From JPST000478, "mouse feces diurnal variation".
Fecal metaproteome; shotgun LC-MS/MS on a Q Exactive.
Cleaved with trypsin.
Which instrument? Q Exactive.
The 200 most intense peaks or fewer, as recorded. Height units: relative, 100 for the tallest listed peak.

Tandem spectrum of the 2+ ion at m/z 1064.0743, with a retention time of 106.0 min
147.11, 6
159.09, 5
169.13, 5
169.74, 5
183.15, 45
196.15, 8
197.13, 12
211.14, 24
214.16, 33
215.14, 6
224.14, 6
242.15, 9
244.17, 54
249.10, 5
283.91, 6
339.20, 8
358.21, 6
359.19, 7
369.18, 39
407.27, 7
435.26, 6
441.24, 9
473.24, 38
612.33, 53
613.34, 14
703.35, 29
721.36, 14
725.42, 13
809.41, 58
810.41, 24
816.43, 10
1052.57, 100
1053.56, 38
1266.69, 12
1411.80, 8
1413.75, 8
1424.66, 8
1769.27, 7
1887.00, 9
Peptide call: QLPIFDFTIPTELPGVDPK, high, 99%
Formula: C101H155N21O29
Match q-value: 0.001
Neutral mass: 2126.134 Da
Residues whose order the peaks leave open: Q1-L2, I4-D6, T8-I9, P10-E12, P14-V16
Fragment ions:
1052.57 y10
244.17 y2
612.33 y6
183.15 int LP-CO
369.18 int PGVD
473.24 int PIFD
1053.56 y10 M+1
214.16 a2
211.14 int LP
613.34 y6 M+1
721.36 int PIFDFT
725.42 y7
1266.69 y12
242.15 b2
441.24 y4-NH3
1413.75 y13
339.20 b3
359.19 y3
358.21 int PIF
435.26 b4-NH3
147.11 y1
224.14 b2-H2O